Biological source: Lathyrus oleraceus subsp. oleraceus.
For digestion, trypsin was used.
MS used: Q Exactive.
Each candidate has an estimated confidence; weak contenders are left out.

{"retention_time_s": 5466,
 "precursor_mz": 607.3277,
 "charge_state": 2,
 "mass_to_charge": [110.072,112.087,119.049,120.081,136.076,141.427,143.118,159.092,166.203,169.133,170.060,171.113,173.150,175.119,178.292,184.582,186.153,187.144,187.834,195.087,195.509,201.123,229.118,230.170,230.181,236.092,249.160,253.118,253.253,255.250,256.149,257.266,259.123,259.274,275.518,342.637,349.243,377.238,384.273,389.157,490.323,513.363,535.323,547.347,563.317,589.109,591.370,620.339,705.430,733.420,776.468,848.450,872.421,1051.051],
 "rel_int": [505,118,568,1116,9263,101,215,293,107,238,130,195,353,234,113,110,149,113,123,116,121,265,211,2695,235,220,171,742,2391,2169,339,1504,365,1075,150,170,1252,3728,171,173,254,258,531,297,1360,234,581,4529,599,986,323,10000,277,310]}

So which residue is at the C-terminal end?
A, that is, alanine.

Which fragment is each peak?
120.081 = F immonium | 136.076 = Y immonium | 143.118 = int GI-CO | 159.092 = W immonium | 171.113 = int GI | 201.123 = int ID-CO | 229.118 = int ID | 230.170 = tag ion | 253.118 = y2 | 349.243 = a1 | 377.238 = b1 | 535.323 = a2 | 563.317 = b2 | 620.339 = b3 | 705.430 = a4 | 733.420 = b4 | 848.450 = b5

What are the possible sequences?
- (tmt)-FWGIDLYA (almost certain, 98%)

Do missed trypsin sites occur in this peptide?
Count: 0.

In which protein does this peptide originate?
NADP-dependent D-sorbitol-6-phosphate dehydrogenase (KIW84_074173, A0A9D4VRL4, Pisum sativum), residues 314 to 321.

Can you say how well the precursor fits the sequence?
Calculated m/z: 607.3264; error: +2.2 ppm.